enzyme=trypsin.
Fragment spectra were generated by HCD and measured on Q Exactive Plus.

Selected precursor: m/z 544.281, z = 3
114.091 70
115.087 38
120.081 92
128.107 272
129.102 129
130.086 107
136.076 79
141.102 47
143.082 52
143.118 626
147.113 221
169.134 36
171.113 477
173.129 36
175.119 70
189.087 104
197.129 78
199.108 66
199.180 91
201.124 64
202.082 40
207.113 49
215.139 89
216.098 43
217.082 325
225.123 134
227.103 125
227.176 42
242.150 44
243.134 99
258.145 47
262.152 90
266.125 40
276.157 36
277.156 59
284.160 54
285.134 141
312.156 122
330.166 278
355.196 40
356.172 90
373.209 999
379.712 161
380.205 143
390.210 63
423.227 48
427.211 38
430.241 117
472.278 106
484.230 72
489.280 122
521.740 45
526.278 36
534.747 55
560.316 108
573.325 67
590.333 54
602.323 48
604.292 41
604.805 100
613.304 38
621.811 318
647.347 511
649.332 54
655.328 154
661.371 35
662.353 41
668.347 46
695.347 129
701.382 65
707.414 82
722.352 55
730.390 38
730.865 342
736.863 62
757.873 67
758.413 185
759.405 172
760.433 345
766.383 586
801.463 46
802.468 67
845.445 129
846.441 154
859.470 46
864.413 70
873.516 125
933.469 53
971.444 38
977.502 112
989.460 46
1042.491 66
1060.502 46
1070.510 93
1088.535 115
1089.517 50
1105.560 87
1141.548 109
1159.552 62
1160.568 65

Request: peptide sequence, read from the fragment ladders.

The precursor at m/z 544.281, charge 3+, has a neutral mass of 1629.821 Da.

y series, read from the C-terminus, starting from water plus a proton (19.018):
y1 147.113: +128.095 = K
y2 276.157: +129.044 = E
y3 373.209: +97.052 = P
y4 472.278: +99.069 = V
y5 573.325: +101.047 = T
y6 701.382: +128.057 = Q
y7 864.413: +163.031 = M(+31.99)
y8 977.502: +113.089 = L/I
y9 1105.560: +128.058 = Q
Beyond the last y ion, up to the whole peptide (MH+): 525.27 = residues left unassigned

Reading from the N-terminal end, the b series starts at a proton (1.007):
b2 171.113: +170.106 = tentatively A + V, or G + L/I, order unknown
b3 242.150: +71.037 = A
b5 526.278: +284.128 = tentatively F + H, order unknown
b 1159.552: +633.274 = residues left unassigned

These steps get as far as [170.106]A[284.128]QLM[Dioxidation]QTVPEK, leaving the gaps open. L is written for L/I.

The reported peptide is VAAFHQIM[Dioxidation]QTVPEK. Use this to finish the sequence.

170.106: VA, 170.106 by calculation
284.128: FH, 284.127 by calculation
Total: 1629.818 Da calculated, 1629.821 Da from the precursor.

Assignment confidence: very likely
Peak annotations: y1 at 147.113, y2 at 276.157, y3 at 373.209, y4 at 472.278, y5 at 573.325, y6 at 701.382, y7 at 864.413, y8 at 977.502, y9 at 1105.560, y10^2 at 621.811, y11^2 at 695.347, y12^2 at 730.865, y13^2 at 766.383, b2 at 171.113, b3 at 242.150, b5 at 526.278, b10 at 1159.552, y1-H2O at 129.102, y1-NH3 at 130.086, y2-H2O at 258.145, y3-H2O at 355.196, y9-NH3 at 1088.535, y10-NH3^2 at 613.304, y12-NH3^2 at 722.352, y13-NH3^2 at 757.873, b10-H2O at 1141.548, a2 at 143.118, AA-CO internal at 115.087, AA internal at 143.082, VP-CO internal at 169.134, TV-CO internal at 173.129, VP internal at 197.129, PE-CO internal at 199.108, TV internal at 201.124, PE internal at 227.103, HQ internal at 266.125, FH internal at 285.134, AFH internal at 356.172, AAFH internal at 427.211, AFHQ internal at 484.230, imm(F) at 120.081